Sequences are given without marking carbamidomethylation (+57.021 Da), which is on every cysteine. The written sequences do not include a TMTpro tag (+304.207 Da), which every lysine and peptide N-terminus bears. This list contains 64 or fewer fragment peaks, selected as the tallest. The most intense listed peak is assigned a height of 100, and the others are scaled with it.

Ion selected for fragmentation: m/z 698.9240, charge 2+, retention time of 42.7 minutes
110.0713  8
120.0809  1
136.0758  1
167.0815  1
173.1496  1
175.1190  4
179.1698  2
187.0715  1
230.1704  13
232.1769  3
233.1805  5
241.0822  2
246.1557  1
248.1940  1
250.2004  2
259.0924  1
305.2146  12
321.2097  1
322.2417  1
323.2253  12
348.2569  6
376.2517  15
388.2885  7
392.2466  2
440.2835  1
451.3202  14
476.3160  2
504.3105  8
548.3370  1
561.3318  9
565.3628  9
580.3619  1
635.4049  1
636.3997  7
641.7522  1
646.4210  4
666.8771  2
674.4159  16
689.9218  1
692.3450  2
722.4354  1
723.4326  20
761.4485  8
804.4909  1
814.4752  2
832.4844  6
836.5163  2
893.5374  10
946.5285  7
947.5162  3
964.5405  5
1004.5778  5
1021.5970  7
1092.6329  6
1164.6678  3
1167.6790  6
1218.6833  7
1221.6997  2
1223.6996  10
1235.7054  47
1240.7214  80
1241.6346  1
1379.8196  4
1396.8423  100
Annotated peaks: whole tag 305.2146 | a1 348.2569 | b1 376.2517 | y1 451.3202 | a2 476.3160 | b2 504.3105 | y2-NH3 548.3370 | b3 561.3318 | y2 565.3628 | y3 636.3997 | a4 646.4210 | b4 674.4159 | p-H2O^2+ 689.9218 | y4 723.4326 | b5 761.4485 | a6 804.4909 | b6-H2O 814.4752 | b6 832.4844 | y5 836.5163 | y6 893.5374 | b7 946.5285 | y7-NH3 1004.5778 | y7 1021.5970 | p 1396.8423
Peptide call: AQGISANK
Estimated confidence: 0.99
Bonds covered: 7 of 7
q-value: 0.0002
Organism: Rattus norvegicus
Measured neutral mass: 1395.833 Da

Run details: Species sampled: Rattus norvegicus. Digestion was done with trypsin. The peptides were measured on Q Exactive HF.